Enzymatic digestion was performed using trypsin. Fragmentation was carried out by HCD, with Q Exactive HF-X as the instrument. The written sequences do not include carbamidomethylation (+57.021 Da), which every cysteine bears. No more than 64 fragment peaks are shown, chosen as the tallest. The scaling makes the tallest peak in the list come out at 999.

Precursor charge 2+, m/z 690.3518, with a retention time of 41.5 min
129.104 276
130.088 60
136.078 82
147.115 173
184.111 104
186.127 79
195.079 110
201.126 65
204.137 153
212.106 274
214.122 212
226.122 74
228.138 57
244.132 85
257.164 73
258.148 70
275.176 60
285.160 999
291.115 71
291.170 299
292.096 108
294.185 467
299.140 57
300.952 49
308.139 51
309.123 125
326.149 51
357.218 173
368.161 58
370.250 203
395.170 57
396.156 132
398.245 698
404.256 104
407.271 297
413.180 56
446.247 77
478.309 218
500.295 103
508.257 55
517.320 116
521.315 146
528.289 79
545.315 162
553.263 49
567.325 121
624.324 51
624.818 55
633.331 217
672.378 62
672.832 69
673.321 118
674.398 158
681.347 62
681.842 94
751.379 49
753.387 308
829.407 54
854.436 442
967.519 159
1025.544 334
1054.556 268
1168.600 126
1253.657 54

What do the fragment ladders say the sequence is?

The precursor ion (m/z 690.3518, charge 2+) has a neutral mass of 1378.689 Da.

y series (read from the C-terminus; start 19.018, water plus a proton):
y1 147.115: +128.097 = K
y2 204.137: +57.022 = G
y3 291.170: +87.033 = S
y4 404.256: +113.086 = L/I
y5 567.325: +163.069 = Y
y(n) 753.387: +186.062 = a gap that fits W, or A + D, or E + G (order open)
y(n) 854.436: +101.049 = T
y(n) 967.519: +113.083 = L/I
y(n) 1054.556: +87.037 = S
y(n) 1168.600: +114.044 = N
Interval from the last y ion to the full peptide (MH+): 211.10 = a gap that fits N + P (order open)

The b ladder begins at 1.007 (a proton) and is read from the N-terminus:
b2 212.106: +211.099 = a gap that fits N + P (order open)
b3 326.149: +114.043 = N
b4 413.180: +87.031 = S

These steps get as far as <211.099>NSLT<186.062>YLSGK, leaving the gaps open. Leu and Ile weigh the same, so both are written L.

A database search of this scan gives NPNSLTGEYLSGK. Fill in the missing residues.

- NP: calculated 211.096, observed 211.099
- GE: calculated 186.064, observed 186.062
Calculated mass 1378.673 Da; observed 1378.689 Da.

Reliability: 0.99
Annotation: {"y1-H2O": 129.104, "y1-NH3": 130.088, "immonium Y": 136.078, "y1": 147.115, "a2": 184.111, "y2-H2O": 186.127, "b2-NH3": 195.079, "y2": 204.137, "b2": 212.106, "int LSG": 258.148, "y3": 291.170, "int PNS": 299.140, "b3-H2O": 308.139, "b3-NH3": 309.123, "b3": 326.149, "b4-H2O": 395.170, "b4-NH3": 396.156, "y4": 404.256, "b4": 413.180, "b5-H2O": 508.257, "y5": 567.325, "y12-H2O^2": 624.324, "y12-NH3^2": 624.818, "y12^2": 633.331, "parent-H2O^2": 681.347, "parent-NH3^2": 681.842, "y7": 753.387, "y8": 854.436, "y9": 967.519, "y10": 1054.556, "y11": 1168.600}